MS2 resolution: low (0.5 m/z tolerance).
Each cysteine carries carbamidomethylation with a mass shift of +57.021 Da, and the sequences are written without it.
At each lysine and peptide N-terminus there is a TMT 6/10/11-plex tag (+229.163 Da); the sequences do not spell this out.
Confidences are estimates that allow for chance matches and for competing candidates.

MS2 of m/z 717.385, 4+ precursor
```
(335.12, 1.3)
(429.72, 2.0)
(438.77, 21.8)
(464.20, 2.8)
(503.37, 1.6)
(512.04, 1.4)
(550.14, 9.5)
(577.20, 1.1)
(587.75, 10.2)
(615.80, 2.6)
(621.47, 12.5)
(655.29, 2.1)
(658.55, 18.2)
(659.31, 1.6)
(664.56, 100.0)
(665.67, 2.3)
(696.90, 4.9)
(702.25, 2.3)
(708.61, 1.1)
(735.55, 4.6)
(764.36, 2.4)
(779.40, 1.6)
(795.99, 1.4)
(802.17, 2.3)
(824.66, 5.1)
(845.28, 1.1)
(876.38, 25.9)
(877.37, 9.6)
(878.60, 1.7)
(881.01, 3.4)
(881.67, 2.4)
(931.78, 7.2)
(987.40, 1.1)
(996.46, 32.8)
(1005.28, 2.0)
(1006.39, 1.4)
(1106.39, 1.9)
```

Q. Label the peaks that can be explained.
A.
- y7^2+, 438.77
- y3, 464.20
- b10^3+ or b5-18^2+, 550.14
- b6^2+ or b11^3+, 587.75
- b12^3+, 621.47
- b13-18^3+ or y11-18^2+, 658.55
- b13^3+ or y5, 664.56
- b14^3+, 696.90
- b16^3+, 764.36
- b10^2+, 824.66
- y7, 876.38
- y7 isotope, 877.37
- b11^2+, 881.01
- b13^2+, 996.46

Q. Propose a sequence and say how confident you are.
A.
1. FRKPEGVFLDITEPDSIECR (near certain)